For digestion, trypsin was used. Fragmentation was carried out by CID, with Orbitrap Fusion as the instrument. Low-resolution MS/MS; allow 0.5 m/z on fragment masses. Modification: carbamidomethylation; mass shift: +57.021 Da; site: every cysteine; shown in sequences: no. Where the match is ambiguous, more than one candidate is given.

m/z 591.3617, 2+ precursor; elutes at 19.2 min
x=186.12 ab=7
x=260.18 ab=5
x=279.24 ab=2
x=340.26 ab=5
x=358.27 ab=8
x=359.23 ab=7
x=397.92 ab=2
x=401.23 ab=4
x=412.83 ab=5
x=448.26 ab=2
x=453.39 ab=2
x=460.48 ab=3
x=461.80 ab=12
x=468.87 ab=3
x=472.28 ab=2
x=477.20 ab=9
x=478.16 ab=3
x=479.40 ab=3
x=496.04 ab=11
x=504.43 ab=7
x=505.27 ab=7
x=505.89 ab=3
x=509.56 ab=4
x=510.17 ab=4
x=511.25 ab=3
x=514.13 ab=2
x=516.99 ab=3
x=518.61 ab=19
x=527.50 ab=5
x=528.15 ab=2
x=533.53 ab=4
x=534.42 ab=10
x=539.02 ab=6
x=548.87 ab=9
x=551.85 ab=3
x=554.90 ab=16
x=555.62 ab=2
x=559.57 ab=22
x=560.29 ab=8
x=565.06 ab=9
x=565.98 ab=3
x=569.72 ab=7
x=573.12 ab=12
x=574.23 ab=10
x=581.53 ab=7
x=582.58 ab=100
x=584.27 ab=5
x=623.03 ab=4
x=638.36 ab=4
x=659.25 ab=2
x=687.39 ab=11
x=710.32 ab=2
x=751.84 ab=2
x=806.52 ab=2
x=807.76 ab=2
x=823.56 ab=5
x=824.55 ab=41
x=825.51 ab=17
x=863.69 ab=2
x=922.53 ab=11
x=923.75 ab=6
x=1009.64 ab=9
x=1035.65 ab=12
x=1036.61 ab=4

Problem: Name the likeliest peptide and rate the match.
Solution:
* ATGKHQSIVIK, probability 0.99

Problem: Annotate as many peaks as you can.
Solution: y2 260.18 | y4 472.28 | y5 559.57 | y6 687.39 | y7 824.55 | y9 1009.64 | b4 358.27 | b7 710.32 | b8 823.56 | b9 922.53 | b9++ 461.80 | b10 1035.65 | b10++ 518.61 | b4-H2O 340.26 | b5-H2O or y8++ 477.20 | p-H2O++ 582.58 | y7 isotope 825.51 | b10 isotope 1036.61

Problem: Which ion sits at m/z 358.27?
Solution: Identity of m/z 358.27: b4 - the first 4 residues (ATGK), charge 1+.